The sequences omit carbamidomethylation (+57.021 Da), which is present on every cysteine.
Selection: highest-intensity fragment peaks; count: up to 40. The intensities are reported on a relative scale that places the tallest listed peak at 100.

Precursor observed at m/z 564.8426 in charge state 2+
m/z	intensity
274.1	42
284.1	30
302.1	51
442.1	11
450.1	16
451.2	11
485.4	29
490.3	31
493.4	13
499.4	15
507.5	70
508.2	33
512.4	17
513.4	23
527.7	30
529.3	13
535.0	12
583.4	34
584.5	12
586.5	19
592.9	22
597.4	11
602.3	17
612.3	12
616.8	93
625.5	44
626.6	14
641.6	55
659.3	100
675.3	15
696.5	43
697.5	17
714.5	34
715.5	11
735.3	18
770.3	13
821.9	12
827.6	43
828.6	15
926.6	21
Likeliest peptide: DWLKKGVVAI
Confidence: 99%
Modified residues: none | Chemical formula: C54H89N13O13 | Theoretical neutral mass: 1127.6703 Da | Precursor mass error: +0.3 ppm | Explained intensity: 31% | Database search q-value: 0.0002 | Species: Schizosaccharomyces pombe | Observed mass: 1127.671 Da | Stretches of unproven order: K5-V8
Assignments:
274.1	42	a2
284.1	30	b2-H2O
302.1	51	b2
442.1	11	unknown
450.1	16	unknown
451.2	11	unknown
485.4	29	unknown
490.3	31	unknown
493.4	13	unknown
499.4	15	b9++
507.5	70	y9++
508.2	33	unknown
512.4	17	unknown
513.4	23	unknown
527.7	30	unknown
529.3	13	unknown
535.0	12	unknown
583.4	34	unknown
584.5	12	unknown
586.5	19	y6
592.9	22	unknown
597.4	11	unknown
602.3	17	unknown
612.3	12	unknown
616.8	93	unknown
625.5	44	unknown
626.6	14	unknown
641.6	55	unknown
659.3	100	unknown
675.3	15	unknown
696.5	43	unknown
697.5	17	unknown
714.5	34	y7
715.5	11	y7 13C
735.3	18	unknown
770.3	13	unknown
821.9	12	unknown
827.6	43	y8
828.6	15	y8 13C
926.6	21	b8

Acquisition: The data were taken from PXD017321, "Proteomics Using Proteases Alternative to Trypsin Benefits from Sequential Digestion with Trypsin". Material from Schizosaccharomyces pombe OY26 was analysed. The sample: strain: oy26; material: whole cell lysate; extract: in-gel digest with AspN. Enzymatic digestion was performed using Asp-N. These are CID spectra acquired on LTQ Orbitrap Elite. The fragment scans are low resolution (about ±0.5 m/z).